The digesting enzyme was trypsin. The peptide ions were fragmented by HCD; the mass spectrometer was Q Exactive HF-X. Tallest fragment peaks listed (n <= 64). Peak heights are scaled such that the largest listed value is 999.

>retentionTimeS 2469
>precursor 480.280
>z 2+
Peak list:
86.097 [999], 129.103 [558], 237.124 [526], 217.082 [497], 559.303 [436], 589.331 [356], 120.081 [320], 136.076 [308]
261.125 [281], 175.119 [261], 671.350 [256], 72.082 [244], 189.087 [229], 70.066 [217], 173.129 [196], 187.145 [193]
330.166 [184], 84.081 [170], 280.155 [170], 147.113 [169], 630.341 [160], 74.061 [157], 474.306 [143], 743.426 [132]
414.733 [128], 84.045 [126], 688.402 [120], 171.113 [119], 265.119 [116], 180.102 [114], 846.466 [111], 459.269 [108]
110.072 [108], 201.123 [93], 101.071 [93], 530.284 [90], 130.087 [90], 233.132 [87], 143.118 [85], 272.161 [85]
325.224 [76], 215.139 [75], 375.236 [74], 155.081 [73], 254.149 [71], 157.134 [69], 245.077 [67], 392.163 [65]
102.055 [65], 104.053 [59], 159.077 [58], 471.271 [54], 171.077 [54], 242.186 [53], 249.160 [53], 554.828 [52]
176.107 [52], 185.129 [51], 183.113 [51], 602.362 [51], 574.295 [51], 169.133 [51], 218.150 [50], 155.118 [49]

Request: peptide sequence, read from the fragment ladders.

The precursor has m/z 480.280 and charge 2+, which gives a neutral mass of 958.545 Da.

We read the y series from the C-terminus, starting from water plus a proton (19.018):
y1 175.119: +156.101 = R
y3 375.236: +200.117 = a gap that fits L/I + S, or T + V (order open)
y4 474.306: +99.070 = V
y5 589.331: +115.025 = D
y6 688.402: +99.071 = V
y8 846.466: +158.064 = a gap that fits A + S, or G + T (order open)
From the last y ion to the intact peptide (MH+): 113.09 = L/I

The b-ion series, read from the N-terminus, with a start of 1.007 (one proton):
b2 171.113: +170.106 = a gap that fits A + V, or G + L/I (order open)
b3 272.161: +101.048 = T

The complement of y 846.466 lies 57.02 from b 171.113: G

Together the steps give LGTVDV[gap 200.117]R, with each open stretch written as its mass. Each L may be isoleucine.

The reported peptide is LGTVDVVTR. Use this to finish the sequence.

Gap 200.117 -> VT (200.116)
Its calculated mass is 958.545 Da, and the precursor gives 958.545.

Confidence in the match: 99%
What each peak is: imm(V) 72.08, imm(T) 74.06, imm(L/I) 86.10, a2 143.12, b2 171.11, y1 175.12, b3-H2O 254.15, b3 272.16, y3 375.24, y8-H2O++ 414.73, precursor-H2O++ 471.27, y4 474.31, y5 589.33, y6 688.40, y8 846.47